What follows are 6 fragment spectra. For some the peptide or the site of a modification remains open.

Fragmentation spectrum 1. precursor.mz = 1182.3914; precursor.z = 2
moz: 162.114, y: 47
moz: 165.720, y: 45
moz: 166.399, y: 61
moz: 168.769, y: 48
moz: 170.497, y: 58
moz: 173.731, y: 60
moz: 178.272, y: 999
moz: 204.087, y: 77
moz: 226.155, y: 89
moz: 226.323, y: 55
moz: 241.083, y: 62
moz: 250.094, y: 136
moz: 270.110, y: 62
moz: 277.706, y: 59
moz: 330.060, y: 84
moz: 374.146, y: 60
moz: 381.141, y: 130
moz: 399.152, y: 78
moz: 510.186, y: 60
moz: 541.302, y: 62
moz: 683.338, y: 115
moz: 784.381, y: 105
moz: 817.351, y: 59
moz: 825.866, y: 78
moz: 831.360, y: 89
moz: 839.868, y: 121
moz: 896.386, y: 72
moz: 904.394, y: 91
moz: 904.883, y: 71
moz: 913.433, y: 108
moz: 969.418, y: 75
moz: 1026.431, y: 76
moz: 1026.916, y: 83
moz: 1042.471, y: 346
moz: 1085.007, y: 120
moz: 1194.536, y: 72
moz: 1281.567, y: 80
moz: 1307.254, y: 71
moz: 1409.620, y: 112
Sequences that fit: not identified

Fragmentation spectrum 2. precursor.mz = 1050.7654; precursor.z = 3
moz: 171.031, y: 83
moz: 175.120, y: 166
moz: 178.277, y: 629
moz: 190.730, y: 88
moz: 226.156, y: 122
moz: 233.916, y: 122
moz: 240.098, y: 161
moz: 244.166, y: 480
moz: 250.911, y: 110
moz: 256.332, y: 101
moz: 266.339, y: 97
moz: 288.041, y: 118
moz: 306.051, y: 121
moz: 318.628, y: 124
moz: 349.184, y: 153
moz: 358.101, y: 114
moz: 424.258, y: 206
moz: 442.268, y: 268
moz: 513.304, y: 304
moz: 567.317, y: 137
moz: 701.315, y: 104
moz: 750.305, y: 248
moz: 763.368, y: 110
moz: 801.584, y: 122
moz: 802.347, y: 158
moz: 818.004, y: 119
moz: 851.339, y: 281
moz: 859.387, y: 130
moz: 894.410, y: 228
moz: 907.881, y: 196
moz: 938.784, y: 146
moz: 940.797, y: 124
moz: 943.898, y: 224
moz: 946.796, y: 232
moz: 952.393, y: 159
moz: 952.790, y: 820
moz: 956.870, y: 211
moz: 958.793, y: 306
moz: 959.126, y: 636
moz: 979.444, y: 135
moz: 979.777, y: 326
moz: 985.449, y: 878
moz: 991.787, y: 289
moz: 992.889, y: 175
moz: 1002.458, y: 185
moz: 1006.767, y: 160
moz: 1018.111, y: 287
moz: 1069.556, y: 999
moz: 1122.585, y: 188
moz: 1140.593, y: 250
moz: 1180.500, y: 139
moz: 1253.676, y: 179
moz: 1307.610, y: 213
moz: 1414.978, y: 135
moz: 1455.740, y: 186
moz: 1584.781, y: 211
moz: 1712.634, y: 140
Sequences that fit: unidentified

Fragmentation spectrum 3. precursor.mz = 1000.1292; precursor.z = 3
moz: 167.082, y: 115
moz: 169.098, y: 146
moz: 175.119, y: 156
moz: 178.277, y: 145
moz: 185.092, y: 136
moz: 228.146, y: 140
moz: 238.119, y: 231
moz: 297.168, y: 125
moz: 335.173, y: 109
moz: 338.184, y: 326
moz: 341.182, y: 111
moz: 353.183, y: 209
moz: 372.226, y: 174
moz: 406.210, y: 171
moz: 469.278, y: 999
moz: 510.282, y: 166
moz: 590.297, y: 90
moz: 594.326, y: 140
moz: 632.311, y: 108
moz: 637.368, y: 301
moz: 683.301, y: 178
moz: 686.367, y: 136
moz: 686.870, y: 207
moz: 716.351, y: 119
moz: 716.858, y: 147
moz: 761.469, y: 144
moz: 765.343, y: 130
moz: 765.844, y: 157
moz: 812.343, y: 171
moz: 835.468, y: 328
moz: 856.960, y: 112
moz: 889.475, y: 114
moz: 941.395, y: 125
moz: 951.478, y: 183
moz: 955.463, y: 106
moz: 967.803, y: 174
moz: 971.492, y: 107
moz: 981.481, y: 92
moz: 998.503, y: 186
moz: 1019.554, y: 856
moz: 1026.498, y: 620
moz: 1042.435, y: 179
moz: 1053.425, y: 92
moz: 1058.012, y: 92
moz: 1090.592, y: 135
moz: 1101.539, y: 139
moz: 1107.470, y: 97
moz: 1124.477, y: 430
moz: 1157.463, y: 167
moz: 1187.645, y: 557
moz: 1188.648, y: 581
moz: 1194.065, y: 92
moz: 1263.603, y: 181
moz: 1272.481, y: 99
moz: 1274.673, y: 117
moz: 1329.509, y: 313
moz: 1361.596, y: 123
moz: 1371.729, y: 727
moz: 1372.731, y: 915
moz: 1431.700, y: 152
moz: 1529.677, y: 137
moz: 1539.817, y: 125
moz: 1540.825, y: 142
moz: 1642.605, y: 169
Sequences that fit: {"RAS[Phospho]NEKESAAPAS[Phospho]PAPSPAPSPTPAPPQK": 0.80, "RASNEKES[Phospho]AAPAS[Phospho]PAPSPAPSPTPAPPQK": 0.20}
Annotation for the first candidate:
moz: 167.082, y: 115, ion: int. PS-H2O
moz: 169.098, y: 146, ion: int. AP
moz: 175.119, y: 156, ion: none
moz: 178.277, y: 145, ion: none
moz: 185.092, y: 136, ion: int. PS
moz: 228.146, y: 140, ion: b2+
moz: 238.119, y: 231, ion: none
moz: 297.168, y: 125, ion: b3-H3PO4+
moz: 335.173, y: 109, ion: none
moz: 338.184, y: 326, ion: none
moz: 341.182, y: 111, ion: none
moz: 353.183, y: 209, ion: int. PAPS
moz: 372.226, y: 174, ion: y3+
moz: 406.210, y: 171, ion: none
moz: 469.278, y: 999, ion: y4+
moz: 510.282, y: 166, ion: y10++
moz: 590.297, y: 90, ion: none
moz: 594.326, y: 140, ion: y12++
moz: 632.311, y: 108, ion: none
moz: 637.368, y: 301, ion: y6+
moz: 683.301, y: 178, ion: none
moz: 686.367, y: 136, ion: y14++
moz: 686.870, y: 207, ion: y14++ 13C
moz: 716.351, y: 119, ion: none
moz: 716.858, y: 147, ion: none
moz: 761.469, y: 144, ion: none
moz: 765.343, y: 130, ion: b15-H3PO4++
moz: 765.844, y: 157, ion: b15-H3PO4++ 13C
moz: 812.343, y: 171, ion: none
moz: 835.468, y: 328, ion: y8+
moz: 856.960, y: 112, ion: none
moz: 889.475, y: 114, ion: none
moz: 941.395, y: 125, ion: none
moz: 951.478, y: 183, ion: none
moz: 955.463, y: 106, ion: b9-H3PO4+
moz: 967.803, y: 174, ion: none
moz: 971.492, y: 107, ion: none
moz: 981.481, y: 92, ion: none
moz: 998.503, y: 186, ion: none
moz: 1019.554, y: 856, ion: y10+
moz: 1026.498, y: 620, ion: b10-H3PO4+
moz: 1042.435, y: 179, ion: none
moz: 1053.425, y: 92, ion: none
moz: 1058.012, y: 92, ion: none
moz: 1090.592, y: 135, ion: y11+
moz: 1101.539, y: 139, ion: none
moz: 1107.470, y: 97, ion: none
moz: 1124.477, y: 430, ion: b10+
moz: 1157.463, y: 167, ion: none
moz: 1187.645, y: 557, ion: y12+
moz: 1188.648, y: 581, ion: y12+ 13C
moz: 1194.065, y: 92, ion: none
moz: 1263.603, y: 181, ion: none
moz: 1272.481, y: 99, ion: none
moz: 1274.673, y: 117, ion: y13+
moz: 1329.509, y: 313, ion: none
moz: 1361.596, y: 123, ion: b13-H3PO4+
moz: 1371.729, y: 727, ion: y14+
moz: 1372.731, y: 915, ion: y14+ 13C
moz: 1431.700, y: 152, ion: none
moz: 1529.677, y: 137, ion: b15-H3PO4+
moz: 1539.817, y: 125, ion: y16+
moz: 1540.825, y: 142, ion: y16+ 13C
moz: 1642.605, y: 169, ion: none

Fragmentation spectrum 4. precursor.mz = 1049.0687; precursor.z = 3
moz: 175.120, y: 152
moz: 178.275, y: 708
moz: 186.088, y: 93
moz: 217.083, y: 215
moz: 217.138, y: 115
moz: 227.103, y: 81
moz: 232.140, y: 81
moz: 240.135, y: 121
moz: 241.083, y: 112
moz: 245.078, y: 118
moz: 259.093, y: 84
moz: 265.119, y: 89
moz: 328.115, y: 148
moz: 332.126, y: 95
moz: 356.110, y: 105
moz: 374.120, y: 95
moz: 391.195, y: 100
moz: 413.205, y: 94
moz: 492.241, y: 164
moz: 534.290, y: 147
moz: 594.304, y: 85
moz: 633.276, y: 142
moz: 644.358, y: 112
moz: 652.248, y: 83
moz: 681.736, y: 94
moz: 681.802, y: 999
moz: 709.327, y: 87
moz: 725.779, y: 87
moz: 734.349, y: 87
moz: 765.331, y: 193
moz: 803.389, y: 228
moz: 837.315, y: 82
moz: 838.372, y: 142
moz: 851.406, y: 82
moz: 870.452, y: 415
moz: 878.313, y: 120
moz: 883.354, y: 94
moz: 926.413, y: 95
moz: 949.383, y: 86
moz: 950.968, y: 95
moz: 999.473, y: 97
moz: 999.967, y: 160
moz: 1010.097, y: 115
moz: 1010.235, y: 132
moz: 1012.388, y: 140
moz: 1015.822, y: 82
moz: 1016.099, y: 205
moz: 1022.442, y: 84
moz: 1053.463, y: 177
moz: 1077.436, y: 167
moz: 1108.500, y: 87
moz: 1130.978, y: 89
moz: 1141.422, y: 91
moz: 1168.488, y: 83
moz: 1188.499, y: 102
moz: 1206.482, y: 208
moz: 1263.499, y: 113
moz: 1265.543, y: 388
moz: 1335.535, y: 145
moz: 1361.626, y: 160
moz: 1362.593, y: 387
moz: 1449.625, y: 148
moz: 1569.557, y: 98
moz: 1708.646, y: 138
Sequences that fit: none found

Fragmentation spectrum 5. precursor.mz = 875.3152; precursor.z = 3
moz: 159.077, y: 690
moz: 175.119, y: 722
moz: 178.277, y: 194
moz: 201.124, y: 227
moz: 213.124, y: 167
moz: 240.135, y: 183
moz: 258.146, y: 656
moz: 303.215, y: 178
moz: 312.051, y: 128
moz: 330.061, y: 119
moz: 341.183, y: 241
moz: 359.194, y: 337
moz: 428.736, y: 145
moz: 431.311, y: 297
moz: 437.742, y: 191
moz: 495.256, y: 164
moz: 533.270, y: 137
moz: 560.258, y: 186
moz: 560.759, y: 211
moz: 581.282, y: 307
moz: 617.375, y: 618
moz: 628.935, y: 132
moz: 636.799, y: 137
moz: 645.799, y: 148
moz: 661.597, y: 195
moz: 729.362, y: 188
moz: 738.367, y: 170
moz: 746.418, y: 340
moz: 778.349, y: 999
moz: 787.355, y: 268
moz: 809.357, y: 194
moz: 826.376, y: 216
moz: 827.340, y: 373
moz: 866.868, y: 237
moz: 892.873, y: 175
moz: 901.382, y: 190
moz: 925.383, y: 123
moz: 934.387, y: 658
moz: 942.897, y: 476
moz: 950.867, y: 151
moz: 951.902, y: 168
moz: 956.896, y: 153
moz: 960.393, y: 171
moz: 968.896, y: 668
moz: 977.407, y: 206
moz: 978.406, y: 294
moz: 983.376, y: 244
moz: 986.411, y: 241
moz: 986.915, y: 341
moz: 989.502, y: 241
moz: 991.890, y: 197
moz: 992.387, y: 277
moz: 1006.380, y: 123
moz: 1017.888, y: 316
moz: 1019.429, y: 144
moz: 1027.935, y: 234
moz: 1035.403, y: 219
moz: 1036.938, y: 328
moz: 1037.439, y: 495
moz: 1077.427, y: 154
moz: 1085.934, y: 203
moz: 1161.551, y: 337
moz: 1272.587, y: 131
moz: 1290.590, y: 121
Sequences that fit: {"TGVTST[Phospho]S[Phospho]DS[Phospho]EEEGDDQEGEKKR": 0.40, "TGVTS[Phospho]TS[Phospho]DS[Phospho]EEEGDDQEGEKKR": 0.35, "TGVTS[Phospho]T[Phospho]SDS[Phospho]EEEGDDQEGEKKR": 0.10, "TGVT[Phospho]STS[Phospho]DS[Phospho]EEEGDDQEGEKKR": 0.05}
Annotation for the first candidate:
moz: 159.077, y: 690, ion: b2+
moz: 175.119, y: 722, ion: y1+
moz: 178.277, y: 194, ion: none
moz: 201.124, y: 227, ion: none
moz: 213.124, y: 167, ion: none
moz: 240.135, y: 183, ion: b3-H2O+
moz: 258.146, y: 656, ion: b3+
moz: 303.215, y: 178, ion: y2+
moz: 312.051, y: 128, ion: none
moz: 330.061, y: 119, ion: none
moz: 341.183, y: 241, ion: b4-H2O+
moz: 359.194, y: 337, ion: b4+
moz: 428.736, y: 145, ion: y7-H2O++
moz: 431.311, y: 297, ion: y3+
moz: 437.742, y: 191, ion: y7++
moz: 495.256, y: 164, ion: y8++
moz: 533.270, y: 137, ion: none
moz: 560.258, y: 186, ion: none
moz: 560.759, y: 211, ion: none
moz: 581.282, y: 307, ion: y10++
moz: 617.375, y: 618, ion: y5+
moz: 628.935, y: 132, ion: none
moz: 636.799, y: 137, ion: y11-H2O++
moz: 645.799, y: 148, ion: y11++
moz: 661.597, y: 195, ion: none
moz: 729.362, y: 188, ion: none
moz: 738.367, y: 170, ion: none
moz: 746.418, y: 340, ion: y6+
moz: 778.349, y: 999, ion: none
moz: 787.355, y: 268, ion: none
moz: 809.357, y: 194, ion: y14-H3PO4++
moz: 826.376, y: 216, ion: none
moz: 827.340, y: 373, ion: none
moz: 866.868, y: 237, ion: y15-H3PO4++
moz: 892.873, y: 175, ion: none
moz: 901.382, y: 190, ion: none
moz: 925.383, y: 123, ion: none
moz: 934.387, y: 658, ion: none
moz: 942.897, y: 476, ion: none
moz: 950.867, y: 151, ion: none
moz: 951.902, y: 168, ion: none
moz: 956.896, y: 153, ion: none
moz: 960.393, y: 171, ion: none
moz: 968.896, y: 668, ion: none
moz: 977.407, y: 206, ion: none
moz: 978.406, y: 294, ion: none
moz: 983.376, y: 244, ion: none
moz: 986.411, y: 241, ion: none
moz: 986.915, y: 341, ion: none
moz: 989.502, y: 241, ion: y8+
moz: 991.890, y: 197, ion: none
moz: 992.387, y: 277, ion: none
moz: 1006.380, y: 123, ion: none
moz: 1017.888, y: 316, ion: none
moz: 1019.429, y: 144, ion: none
moz: 1027.935, y: 234, ion: none
moz: 1035.403, y: 219, ion: none
moz: 1036.938, y: 328, ion: none
moz: 1037.439, y: 495, ion: none
moz: 1077.427, y: 154, ion: none
moz: 1085.934, y: 203, ion: none
moz: 1161.551, y: 337, ion: y10+
moz: 1272.587, y: 131, ion: y11-H2O+
moz: 1290.590, y: 121, ion: y11+

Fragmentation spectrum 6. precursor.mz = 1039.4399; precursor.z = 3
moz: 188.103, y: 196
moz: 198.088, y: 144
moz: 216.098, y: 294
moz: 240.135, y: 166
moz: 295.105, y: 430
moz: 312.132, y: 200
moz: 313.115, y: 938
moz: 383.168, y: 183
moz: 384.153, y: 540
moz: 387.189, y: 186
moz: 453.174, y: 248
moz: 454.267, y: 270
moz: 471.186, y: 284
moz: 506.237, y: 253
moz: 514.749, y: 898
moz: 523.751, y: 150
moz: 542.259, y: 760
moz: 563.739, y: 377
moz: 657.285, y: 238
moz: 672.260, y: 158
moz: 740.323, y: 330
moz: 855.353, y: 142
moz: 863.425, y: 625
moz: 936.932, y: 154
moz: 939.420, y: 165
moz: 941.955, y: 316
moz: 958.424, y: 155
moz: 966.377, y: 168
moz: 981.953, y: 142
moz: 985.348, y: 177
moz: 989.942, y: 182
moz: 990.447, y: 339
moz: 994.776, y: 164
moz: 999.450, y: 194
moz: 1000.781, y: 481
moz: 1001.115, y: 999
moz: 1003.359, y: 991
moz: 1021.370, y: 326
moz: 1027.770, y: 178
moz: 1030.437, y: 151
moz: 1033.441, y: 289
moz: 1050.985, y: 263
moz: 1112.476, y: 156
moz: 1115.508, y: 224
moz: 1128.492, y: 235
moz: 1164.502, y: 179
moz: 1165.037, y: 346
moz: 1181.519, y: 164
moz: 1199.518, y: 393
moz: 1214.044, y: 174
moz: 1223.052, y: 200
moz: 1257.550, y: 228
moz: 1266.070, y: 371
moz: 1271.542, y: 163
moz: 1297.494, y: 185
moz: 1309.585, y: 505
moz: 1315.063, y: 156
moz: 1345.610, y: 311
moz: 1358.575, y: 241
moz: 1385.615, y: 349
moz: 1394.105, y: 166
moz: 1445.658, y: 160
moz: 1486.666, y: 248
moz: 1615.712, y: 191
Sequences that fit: {"QSNASSDVEVEEKETSVSKEDT[Phospho]DHEEK": 0.98}
Annotation:
moz: 188.103, y: 196, ion: a2+
moz: 198.088, y: 144, ion: b2-H2O+
moz: 216.098, y: 294, ion: b2+
moz: 240.135, y: 166, ion: none
moz: 295.105, y: 430, ion: none
moz: 312.132, y: 200, ion: b3-H2O+
moz: 313.115, y: 938, ion: b3-NH3+
moz: 383.168, y: 183, ion: b4-H2O+
moz: 384.153, y: 540, ion: b4-NH3+
moz: 387.189, y: 186, ion: y3-H2O+
moz: 453.174, y: 248, ion: none
moz: 454.267, y: 270, ion: none
moz: 471.186, y: 284, ion: b5-NH3+
moz: 506.237, y: 253, ion: none
moz: 514.749, y: 898, ion: none
moz: 523.751, y: 150, ion: none
moz: 542.259, y: 760, ion: y4+
moz: 563.739, y: 377, ion: none
moz: 657.285, y: 238, ion: y5+
moz: 672.260, y: 158, ion: b7-H2O+
moz: 740.323, y: 330, ion: y6-H3PO4+
moz: 855.353, y: 142, ion: y7-H3PO4+
moz: 863.425, y: 625, ion: none
moz: 936.932, y: 154, ion: y16-H3PO4++
moz: 939.420, y: 165, ion: none
moz: 941.955, y: 316, ion: none
moz: 958.424, y: 155, ion: none
moz: 966.377, y: 168, ion: none
moz: 981.953, y: 142, ion: none
moz: 985.348, y: 177, ion: none
moz: 989.942, y: 182, ion: none
moz: 990.447, y: 339, ion: none
moz: 994.776, y: 164, ion: none
moz: 999.450, y: 194, ion: b10-H2O+
moz: 1000.781, y: 481, ion: none
moz: 1001.115, y: 999, ion: none
moz: 1003.359, y: 991, ion: none
moz: 1021.370, y: 326, ion: none
moz: 1027.770, y: 178, ion: none
moz: 1030.437, y: 151, ion: none
moz: 1033.441, y: 289, ion: parent-H2O+++
moz: 1050.985, y: 263, ion: y18-H3PO4++
moz: 1112.476, y: 156, ion: y9-H3PO4+
moz: 1115.508, y: 224, ion: y19-H3PO4++
moz: 1128.492, y: 235, ion: b11-H2O+
moz: 1164.502, y: 179, ion: y19++
moz: 1165.037, y: 346, ion: y20-H3PO4++
moz: 1181.519, y: 164, ion: b22-H3PO4++
moz: 1199.518, y: 393, ion: y10-H3PO4+
moz: 1214.044, y: 174, ion: y20++
moz: 1223.052, y: 200, ion: none
moz: 1257.550, y: 228, ion: none
moz: 1266.070, y: 371, ion: y22-H3PO4++
moz: 1271.542, y: 163, ion: y21++
moz: 1297.494, y: 185, ion: y10+
moz: 1309.585, y: 505, ion: y23-H3PO4++
moz: 1315.063, y: 156, ion: y22++
moz: 1345.610, y: 311, ion: none
moz: 1358.575, y: 241, ion: y23++
moz: 1385.615, y: 349, ion: b13-H2O+
moz: 1394.105, y: 166, ion: y24++
moz: 1445.658, y: 160, ion: y26-H3PO4++
moz: 1486.666, y: 248, ion: y13-H3PO4+
moz: 1615.712, y: 191, ion: b15-H2O+

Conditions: Species listed for the study: Saccharomyces cerevisiae and Homo sapiens. Measurements were performed with Orbitrap Fusion Lumos as the instrument.